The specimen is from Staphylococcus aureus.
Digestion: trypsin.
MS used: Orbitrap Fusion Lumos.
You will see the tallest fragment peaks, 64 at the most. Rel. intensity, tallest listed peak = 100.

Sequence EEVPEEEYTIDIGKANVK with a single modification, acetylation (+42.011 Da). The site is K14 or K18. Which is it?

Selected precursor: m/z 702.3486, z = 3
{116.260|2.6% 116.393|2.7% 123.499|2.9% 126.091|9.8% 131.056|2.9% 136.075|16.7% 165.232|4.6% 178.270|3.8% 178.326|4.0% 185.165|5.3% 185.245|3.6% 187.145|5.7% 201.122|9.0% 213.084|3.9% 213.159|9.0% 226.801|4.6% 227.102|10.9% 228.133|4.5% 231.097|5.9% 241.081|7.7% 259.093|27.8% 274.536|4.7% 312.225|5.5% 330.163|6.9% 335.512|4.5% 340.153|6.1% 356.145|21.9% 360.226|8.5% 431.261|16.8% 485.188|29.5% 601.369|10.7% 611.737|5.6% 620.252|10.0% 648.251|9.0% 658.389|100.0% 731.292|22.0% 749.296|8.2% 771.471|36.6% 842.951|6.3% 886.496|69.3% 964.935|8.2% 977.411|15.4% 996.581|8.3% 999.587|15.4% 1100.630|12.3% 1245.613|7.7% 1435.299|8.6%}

Modification at K14 explains y3 at 360.226 and y4 at 431.261; modification at K18 does not. The site is K14: EEVPEEEYTIDIGK[Acetyl]ANVK.

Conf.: fairly confident, 90%
Interpreted peaks: 126.091 immonium K(ac)-NH3 | 136.075 immonium Y | 227.102 internal-PE | 228.133 internal-GK[Acetyl] | 231.097 a2 | 241.081 b2-H2O | 259.093 b2 | 330.163 a3 | 340.153 b3-H2O | 356.145 internal-PEE | 360.226 y3 | 431.261 y4 | 485.188 internal-PEEE | 601.369 y5 | 648.251 internal-PEEEY | 658.389 y6 | 749.296 internal-PEEEYT | 771.471 y7 | 886.496 y8 | 999.587 y9 | 1100.630 y10